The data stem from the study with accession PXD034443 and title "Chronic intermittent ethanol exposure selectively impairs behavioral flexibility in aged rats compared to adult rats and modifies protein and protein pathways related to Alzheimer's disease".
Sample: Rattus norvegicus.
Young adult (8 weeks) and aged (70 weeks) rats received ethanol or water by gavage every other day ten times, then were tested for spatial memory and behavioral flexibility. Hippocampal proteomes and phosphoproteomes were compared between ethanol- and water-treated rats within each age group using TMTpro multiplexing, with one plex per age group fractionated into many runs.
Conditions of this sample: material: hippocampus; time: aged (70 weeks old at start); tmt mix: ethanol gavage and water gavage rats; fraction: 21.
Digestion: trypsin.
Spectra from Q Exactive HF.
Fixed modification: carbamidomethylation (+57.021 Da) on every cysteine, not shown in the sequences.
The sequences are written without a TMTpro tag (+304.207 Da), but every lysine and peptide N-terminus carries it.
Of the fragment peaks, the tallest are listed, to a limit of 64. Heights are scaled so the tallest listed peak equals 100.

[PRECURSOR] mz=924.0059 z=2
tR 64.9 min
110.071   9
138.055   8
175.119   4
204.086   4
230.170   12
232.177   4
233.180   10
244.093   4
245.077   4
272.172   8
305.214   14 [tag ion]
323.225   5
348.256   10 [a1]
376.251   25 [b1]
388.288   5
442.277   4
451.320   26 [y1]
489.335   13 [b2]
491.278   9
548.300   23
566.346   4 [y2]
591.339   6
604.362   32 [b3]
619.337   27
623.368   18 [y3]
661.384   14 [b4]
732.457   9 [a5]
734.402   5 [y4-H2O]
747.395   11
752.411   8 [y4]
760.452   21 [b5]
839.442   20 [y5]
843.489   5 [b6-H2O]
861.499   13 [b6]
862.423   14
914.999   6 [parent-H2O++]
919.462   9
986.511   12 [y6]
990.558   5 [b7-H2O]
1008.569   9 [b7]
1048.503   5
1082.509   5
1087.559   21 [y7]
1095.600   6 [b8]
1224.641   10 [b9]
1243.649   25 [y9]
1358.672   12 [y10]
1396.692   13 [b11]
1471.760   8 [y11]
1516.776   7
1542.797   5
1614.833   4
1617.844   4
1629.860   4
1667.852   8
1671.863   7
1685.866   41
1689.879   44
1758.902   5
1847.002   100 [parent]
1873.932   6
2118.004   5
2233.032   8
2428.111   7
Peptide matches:
1. AIDGVTFSEGDK, almost certain, 99%
Modified residues: only the fixed ones
Elemental formula: C69[13C]14H133N15[15N]4O27
Calculated mass: 1845.9969 Da
Explained intensity: 58%
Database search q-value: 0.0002
Protein match: Neural cell adhesion molecule 2 (Ncam2, Q6RKB3)
Location: 337-348
Organism: Rattus norvegicus
Residues the ladder does not order: none